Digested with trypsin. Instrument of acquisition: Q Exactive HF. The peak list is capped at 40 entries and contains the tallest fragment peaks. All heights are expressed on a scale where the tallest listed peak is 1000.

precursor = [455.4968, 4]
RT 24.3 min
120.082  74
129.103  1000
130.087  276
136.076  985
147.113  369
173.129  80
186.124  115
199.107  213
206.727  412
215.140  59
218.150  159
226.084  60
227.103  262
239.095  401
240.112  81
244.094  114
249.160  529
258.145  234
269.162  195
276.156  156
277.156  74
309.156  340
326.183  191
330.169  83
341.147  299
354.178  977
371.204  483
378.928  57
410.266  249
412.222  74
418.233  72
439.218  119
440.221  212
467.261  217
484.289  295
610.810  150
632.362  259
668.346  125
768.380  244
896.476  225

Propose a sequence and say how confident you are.
KGANLPENVKSELYEK
How sure: confident

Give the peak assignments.
129.10 = y1-H2O, 130.09 = y1-NH3, 136.08 = Imm-Y, 147.11 = y1, 186.12 = b2, 199.11 = internal-PE-CO, 226.08 = internal-EN-H2O, 227.10 = internal-PE, 244.09 = internal-EN, 249.16 = internal-LY-CO, 258.15 = y2-H2O, 276.16 = y2, 277.16 = internal-LY, 330.17 = internal-SEL, 341.15 = internal-PEN, 354.18 = b4-NH3, 371.20 = b4, 439.22 = y3, 467.26 = b5-NH3, 484.29 = b5, 610.81 = y10-H2O 2+, 668.35 = y11 2+, 768.38 = y6, 896.48 = y7

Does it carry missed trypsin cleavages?
2, on the C-terminal side of K1 and K10.

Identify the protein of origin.
DNA-directed RNA polymerase subunit Rpo1C (rpo1C, Q8U0M5), residues 14 to 29.

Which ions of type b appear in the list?
b2, b4 and b5.